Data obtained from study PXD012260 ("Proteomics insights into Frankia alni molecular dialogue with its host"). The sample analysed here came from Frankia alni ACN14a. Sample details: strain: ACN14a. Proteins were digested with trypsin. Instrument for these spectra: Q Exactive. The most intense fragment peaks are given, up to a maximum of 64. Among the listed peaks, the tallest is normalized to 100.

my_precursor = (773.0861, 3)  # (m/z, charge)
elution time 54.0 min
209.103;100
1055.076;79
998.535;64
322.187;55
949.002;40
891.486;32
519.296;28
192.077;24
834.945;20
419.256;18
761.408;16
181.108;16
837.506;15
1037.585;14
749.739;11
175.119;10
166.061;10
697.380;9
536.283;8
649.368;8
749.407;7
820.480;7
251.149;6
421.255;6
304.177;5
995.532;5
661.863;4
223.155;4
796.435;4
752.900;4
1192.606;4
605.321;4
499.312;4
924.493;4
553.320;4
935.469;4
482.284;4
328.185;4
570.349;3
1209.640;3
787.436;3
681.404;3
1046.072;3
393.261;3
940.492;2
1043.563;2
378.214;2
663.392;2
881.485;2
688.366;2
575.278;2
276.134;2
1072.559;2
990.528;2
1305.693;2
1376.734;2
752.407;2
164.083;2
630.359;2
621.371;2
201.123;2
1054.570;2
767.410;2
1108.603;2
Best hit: AHLVDLFQALGDAEPAVAPARR
ID confidence: secure
PTMs: none
Error: +1.1 ppm
Explained intensity: 90%
From protein: Thioredoxin (FRAAL5903, Q0RDE1)
Position in protein: 250-271
Protein's organism: Frankia alni
Precursor neutral mass: 2316.236 Da
Order not shown by the fragments: G11-D12, A13-E14, P15-V17, P19-R21
Fragment ions: y(1) +R at 175.12, y(4) +PAR at 499.31, y(5) +A at 570.35, y(8) +PAV at 837.51, y(8)++ at 419.26, y(10) +AE at 1037.59, y(10)++ at 519.30, y(12) +GD at 1209.64, y(12)++ at 605.32, y(13)++ +L at 661.86, y(14)++ +A at 697.38, y(15)++ +Q at 761.41, y(16)++ +F at 834.95, y(17)++ +L at 891.49, y(18)++ +D at 949.00, y(19)++ +V at 998.54, y(20)++ +L at 1055.08, y(21)+++ +H at 749.41, b(2) +AH at 209.10, b(3) +L at 322.19, b(4) +V at 421.26, b(5) +D at 536.28, b(6) +L at 649.37, b(7) +F at 796.44, b(8) +Q at 924.49, b(9) +A at 995.53, y(4)-NH3 at 482.28, y(5)-NH3 at 553.32, y(8)-NH3 at 820.48, y(12)-NH3 at 1192.61, y(13)-NH3 at 1305.69, y(14)-NH3 at 1376.73, y(15)-H2O++ at 752.41, y(15)-NH3++ at 752.90, y(18)-NH3++ at 940.49, y(20)-H2O++ at 1046.07, b(3)-H2O at 304.18, a(2) at 181.11, a(4) at 393.26, a(6) at 621.37, precursor-NH3+++ at 767.41, int(HL-CO) at 223.16, int(HL) at 251.15, int(FQ) at 276.13, int(LVD) at 328.19, y(21)+++ M+1 at 749.74